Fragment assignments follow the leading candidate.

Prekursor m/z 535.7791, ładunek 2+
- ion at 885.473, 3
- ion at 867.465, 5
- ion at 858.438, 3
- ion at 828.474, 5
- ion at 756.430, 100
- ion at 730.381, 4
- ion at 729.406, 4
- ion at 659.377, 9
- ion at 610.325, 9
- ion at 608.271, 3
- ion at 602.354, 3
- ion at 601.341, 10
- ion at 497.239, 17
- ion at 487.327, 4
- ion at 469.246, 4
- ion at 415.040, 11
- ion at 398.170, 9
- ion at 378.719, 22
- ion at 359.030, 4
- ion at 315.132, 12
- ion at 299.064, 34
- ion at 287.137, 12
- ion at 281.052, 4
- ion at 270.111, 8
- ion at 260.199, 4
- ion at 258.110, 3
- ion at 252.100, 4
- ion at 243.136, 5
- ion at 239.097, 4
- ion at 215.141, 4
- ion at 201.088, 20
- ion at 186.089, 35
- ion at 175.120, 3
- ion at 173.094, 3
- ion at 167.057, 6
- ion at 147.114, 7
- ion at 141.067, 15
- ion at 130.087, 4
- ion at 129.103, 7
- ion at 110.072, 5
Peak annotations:
y1 +K: 147.114
y2 +I: 260.199
y4 +QV: 487.327
y5 +D: 602.354
y6 +G: 659.377
y7 +P: 756.430
y7++: 378.719
y8 +E: 885.473
b3 +GGA: 186.089
b4 +E: 315.132
y1-H2O: 129.103
y1-NH3: 130.087
y8-H2O: 867.465
a4: 287.137
int(AE-CO): 173.094
int(AE): 201.088
int(GAE): 258.110
int(PGD): 270.111
int(PGDQ): 398.170
int(PGDQV): 497.239
int(PGDQVI): 610.325
Proposed sequence: GGAEPGDQVIK (prob. 99%)
Modifications: none | Elemental formula: C45H75N13O17 | Monoisotopic mass: 1069.5404 Da | Source protein: Period circadian protein homolog 1 (PER1, O15534) | Residues: 1113-1123 | Taxon: Homo sapiens | Precursor neutral mass: 1069.544 Da

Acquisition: The sample was obtained from Homo sapiens. Protein cleavage by trypsin. The experiment used HCD for fragmentation.